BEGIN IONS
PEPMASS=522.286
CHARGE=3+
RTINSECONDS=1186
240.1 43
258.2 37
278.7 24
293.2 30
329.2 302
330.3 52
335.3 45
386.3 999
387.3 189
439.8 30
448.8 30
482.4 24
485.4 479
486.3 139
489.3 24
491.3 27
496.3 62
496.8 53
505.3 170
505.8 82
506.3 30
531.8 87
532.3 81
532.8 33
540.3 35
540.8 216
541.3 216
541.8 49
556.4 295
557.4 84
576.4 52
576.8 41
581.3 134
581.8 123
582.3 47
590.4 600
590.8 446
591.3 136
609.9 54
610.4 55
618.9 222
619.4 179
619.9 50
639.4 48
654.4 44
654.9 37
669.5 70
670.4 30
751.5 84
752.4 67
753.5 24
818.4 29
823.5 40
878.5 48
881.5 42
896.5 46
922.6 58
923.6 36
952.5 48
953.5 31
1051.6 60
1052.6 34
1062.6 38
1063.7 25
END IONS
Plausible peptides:
1. EKPQQGEVLAVGPGR (confidence 0.99)
Molecular formula: C67H113N21O22; Monoisotopic mass: 1563.8369 Da; Share of listed intensity explained: 62%; Bond coverage: 6 of 14; Precursor neutral mass: 1563.836 Da
Fragment assignments: b2-H2O = 240.1, b2 = 258.2, y6 2+ = 278.7, y3 = 329.2, y4 = 386.3, y4 isotope = 387.3, b8 2+ = 448.8, y5 = 485.4, y5 isotope = 486.3, b9 2+ = 505.3, b10-H2O 2+ = 531.8, b10 2+ = 540.8, y6 = 556.4, y6 isotope = 557.4, b11-H2O 2+ = 581.3, b11 2+ = 590.4, b12 2+ = 618.9, y13 2+ = 654.4, y7 = 669.5, y7 isotope = 670.4, b8-H2O = 878.5, b8 = 896.5, b10-H2O = 1062.6, b10-H2O isotope = 1063.7

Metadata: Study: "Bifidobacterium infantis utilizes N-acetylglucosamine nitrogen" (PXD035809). Species listed for the study: Bifidobacterium longum subsp. infantis and Bifidobacterium longum subsp. infantis ATCC 15697 = JCM 1222 = DSM 20088. Mid-exponential cell pellets, PBS-washed, lysed in SDS and sonicated; S-Trap reduction, alkylation and trypsin digestion; ZipTip C18 cleanup; Easy-nLC 1000 nanoLC on Orbitrap Fusion, label-free, PEAKS search with 15N as a variable modification. The sample: strain: ATCC 15697 (UMA 272); material: cells; medium: modified MRS with L-cysteine 0.03% only; time: mid-exponential phase. The digestion used trypsin. Instrument used: Orbitrap Fusion. Fragment tolerance: 0.5 m/z.